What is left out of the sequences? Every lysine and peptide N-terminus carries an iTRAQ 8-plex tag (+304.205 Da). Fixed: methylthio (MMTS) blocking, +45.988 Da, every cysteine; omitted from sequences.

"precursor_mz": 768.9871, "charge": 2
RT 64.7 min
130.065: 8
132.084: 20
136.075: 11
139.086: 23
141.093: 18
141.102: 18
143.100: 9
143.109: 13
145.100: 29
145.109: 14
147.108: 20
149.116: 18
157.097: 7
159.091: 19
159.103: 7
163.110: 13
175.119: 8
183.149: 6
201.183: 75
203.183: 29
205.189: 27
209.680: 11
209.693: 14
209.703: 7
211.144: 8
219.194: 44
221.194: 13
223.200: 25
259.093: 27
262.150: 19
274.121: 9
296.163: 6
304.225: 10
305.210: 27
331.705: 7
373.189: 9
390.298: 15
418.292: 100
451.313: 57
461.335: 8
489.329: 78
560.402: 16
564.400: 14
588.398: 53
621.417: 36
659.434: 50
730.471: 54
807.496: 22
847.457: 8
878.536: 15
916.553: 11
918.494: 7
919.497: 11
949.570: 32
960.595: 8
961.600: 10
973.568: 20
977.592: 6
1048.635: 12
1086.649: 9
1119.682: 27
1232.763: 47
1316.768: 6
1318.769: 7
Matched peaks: y1 +K 451.31, y2 +L 564.40, y3 +G 621.42, y4 +W 807.50, y5 +A 878.54, y6 +A 949.57, y7 +V 1048.64, y8 +A 1119.68, b1 +L 418.29, b2 +A 489.33, b3 +V 588.40, b4 +A 659.43, b5 +A 730.47, b6 +W 916.55, b7 +G 973.57, b8 +L 1086.65, a1 390.30, a2 461.34, a3 560.40, imm W 159.09, intact tag 305.21
Peptide: LAVAAWGLK [99%]
Mods: only the fixed ones | Calculated mass: 1535.9649 Da | Intensity explained: 49% | Backbone bonds with an ion: 8 of 8 | Species: Triticum aestivum | Precursor neutral mass: 1535.960 Da | Stretches of unproven order: none

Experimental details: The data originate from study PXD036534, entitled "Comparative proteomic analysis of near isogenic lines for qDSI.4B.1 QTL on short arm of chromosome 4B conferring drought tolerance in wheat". organism=Triticum aestivum. Sample conditions: strain: near-isogenic line pair qDSI.4B.1-8; material: flag leaf; time: 7 days after anthesis; fraction: 8. Digestion protease: trypsin. The instrument used was Q Exactive HF.